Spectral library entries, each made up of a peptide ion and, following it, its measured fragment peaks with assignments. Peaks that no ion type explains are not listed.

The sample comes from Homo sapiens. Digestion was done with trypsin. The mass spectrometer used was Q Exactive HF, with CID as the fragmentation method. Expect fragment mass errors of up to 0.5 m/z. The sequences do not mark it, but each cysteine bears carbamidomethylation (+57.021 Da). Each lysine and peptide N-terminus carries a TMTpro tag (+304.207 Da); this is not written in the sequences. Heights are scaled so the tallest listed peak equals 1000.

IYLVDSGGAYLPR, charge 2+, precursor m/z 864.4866
- 272.16|41 <y2>
- 385.30|35 <y3>
- 390.34|241 <a1>
- 418.30|541 <b1>
- 419.33|137 <b1 M+1>
- 548.40|38 <y4>
- 553.31|40 <a2>
- 581.37|290 <b2>
- 582.46|125 <b2 M+1>
- 694.50|304 <b3>
- 733.33|69 <y7>
- 793.52|197 <b4>
- 820.46|1000 <y8>
- 908.54|623 <b5>
- 935.42|180 <y9>
- 1034.49|172 <y10>
- 1147.59|125 <y11>
- 1180.62|56 <b9>
- 1310.67|219 <y12>
- 1343.70|39 <b10>
- 1456.83|45 <b11>
Confidence: 99%

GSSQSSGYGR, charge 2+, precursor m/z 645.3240
- 362.27|110 <b1>
- 449.28|71 <b2>
- 452.17|66 <y4>
- 536.25|94 <b3>
- 539.27|126 <y5>
- 626.12|92 <y6>
- 636.45|1000 <prec-H2O^2>
- 664.40|161 <b4>
- 751.38|134 <b5>
- 754.23|110 <y7>
- 838.37|163 <b6>
- 841.44|147 <y8>
- 895.37|310 <b7>
- 928.35|176 <y9>
- 1058.44|291 <b8>
- 1115.47|159 <b9>
- 1116.42|136 <b9 M+1>
Confidence: 99%